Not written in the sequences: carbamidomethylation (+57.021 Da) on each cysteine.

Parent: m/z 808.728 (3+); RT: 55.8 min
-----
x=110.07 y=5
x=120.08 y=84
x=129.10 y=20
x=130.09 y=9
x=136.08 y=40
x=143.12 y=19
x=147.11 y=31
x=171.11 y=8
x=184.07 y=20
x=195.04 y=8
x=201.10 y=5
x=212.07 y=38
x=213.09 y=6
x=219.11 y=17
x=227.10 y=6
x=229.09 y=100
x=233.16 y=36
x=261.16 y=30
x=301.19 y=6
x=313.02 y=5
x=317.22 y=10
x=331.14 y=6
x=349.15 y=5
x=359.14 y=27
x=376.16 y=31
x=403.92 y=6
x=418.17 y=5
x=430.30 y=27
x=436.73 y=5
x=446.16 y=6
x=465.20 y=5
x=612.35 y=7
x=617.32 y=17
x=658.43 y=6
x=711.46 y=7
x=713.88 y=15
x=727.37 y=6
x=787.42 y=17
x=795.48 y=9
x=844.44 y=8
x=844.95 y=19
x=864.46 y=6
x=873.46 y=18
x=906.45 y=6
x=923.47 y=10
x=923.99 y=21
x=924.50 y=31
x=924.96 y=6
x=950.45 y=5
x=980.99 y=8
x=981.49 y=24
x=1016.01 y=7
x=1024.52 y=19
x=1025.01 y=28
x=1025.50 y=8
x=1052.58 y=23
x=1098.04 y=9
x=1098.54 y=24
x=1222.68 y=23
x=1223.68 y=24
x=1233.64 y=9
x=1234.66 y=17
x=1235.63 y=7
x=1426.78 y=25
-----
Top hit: NNFSDTGNFGFGIQEHIDLGIK at M+1
Conf.: probable, 90%
Also possible: nothing close
Modified residues: none | Molecular formula: C108H159N29O35 | Matched intensity: 65% | Backbone bonds with an ion: 14 of 21 | Source protein: Large ribosomal subunit protein uL5 (RPL11, P62913) | Location: 97-118 | Protein's organism: Homo sapiens | Precursor neutral mass: 2423.162 Da (M+1 peak) | Order not fixed by the main ion series: T6-G7, G10-F11, G12-I13, H16-D18, G20-I21
Labelled peaks:
110.07  immonium H
120.08  immonium F
129.10  y1-H2O
130.09  y1-NH3
143.12  internal GI-CO
147.11  y1
171.11  internal GI
201.10  a2
212.07  b2-NH3
229.09  b2
317.22  y3
331.14  internal NFS-H2O
349.15  internal NFS
359.14  b3-NH3
376.16  b3
430.30  y4
446.16  b4-NH3
713.88  y13^2
787.42  y14^2
795.48  y7
844.44  y15^2
864.46  y16-NH3^2
923.47  y17^2
924.50  y8
980.99  y18^2
981.49  y18^2 isotope
1016.01  y19-NH3^2
1024.52  y19^2
1052.58  y9
1098.04  y20^2
1098.54  y20^2 isotope
1222.68  y11
1223.68  y11 isotope
1426.78  y13

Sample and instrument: The sample material stems from Homo sapiens. Digestion: trypsin. Fragment ions were generated by HCD.